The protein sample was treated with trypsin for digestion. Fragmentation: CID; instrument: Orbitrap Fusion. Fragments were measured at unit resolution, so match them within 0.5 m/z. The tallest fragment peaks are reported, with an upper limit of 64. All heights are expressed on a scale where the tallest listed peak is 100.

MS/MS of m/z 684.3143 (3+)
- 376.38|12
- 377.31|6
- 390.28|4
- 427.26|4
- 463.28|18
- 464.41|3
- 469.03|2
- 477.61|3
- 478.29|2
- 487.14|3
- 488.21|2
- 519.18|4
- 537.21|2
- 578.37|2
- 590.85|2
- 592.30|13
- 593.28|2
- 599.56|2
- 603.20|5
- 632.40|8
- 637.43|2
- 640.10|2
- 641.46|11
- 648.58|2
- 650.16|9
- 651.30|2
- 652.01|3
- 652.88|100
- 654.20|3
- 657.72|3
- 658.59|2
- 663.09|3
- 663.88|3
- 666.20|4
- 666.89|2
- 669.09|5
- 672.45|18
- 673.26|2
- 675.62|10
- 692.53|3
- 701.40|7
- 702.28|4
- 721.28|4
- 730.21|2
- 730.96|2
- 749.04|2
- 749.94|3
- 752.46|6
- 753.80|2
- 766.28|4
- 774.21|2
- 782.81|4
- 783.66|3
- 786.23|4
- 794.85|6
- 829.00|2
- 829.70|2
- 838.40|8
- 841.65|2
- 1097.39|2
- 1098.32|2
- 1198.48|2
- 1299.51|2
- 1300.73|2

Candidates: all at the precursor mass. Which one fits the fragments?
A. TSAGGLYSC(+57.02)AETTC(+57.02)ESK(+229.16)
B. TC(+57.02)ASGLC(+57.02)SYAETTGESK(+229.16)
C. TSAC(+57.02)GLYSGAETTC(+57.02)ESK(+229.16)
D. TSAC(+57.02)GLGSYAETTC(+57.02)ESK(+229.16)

Answer A: TSAGGLYSC(+57.02)AETTC(+57.02)ESK(+229.16). b and y ions matched to peaks: 14 for A, 7 for B, 12 for C and 10 for D.

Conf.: 99%
Peak annotations:
- y(1), 376.38
- y(5)++, 427.26
- y(2), 463.28
- y(2) isotope, 464.41
- b(6), 487.14
- y(3), 592.30
- y(3) isotope, 593.28
- b(7)-H2O, 632.40
- b(13)-H2O++, 641.46
- b(7) or b(13)++, 650.16
- y(9)++, 657.72
- y(10)++, 701.40
- b(14)-H2O++, 721.28
- y(4), 752.46
- y(11)++, 782.81
- b(15)++, 794.85
- b(16)++, 838.40
- b(11), 1097.39
- b(12), 1198.48
- b(13), 1299.51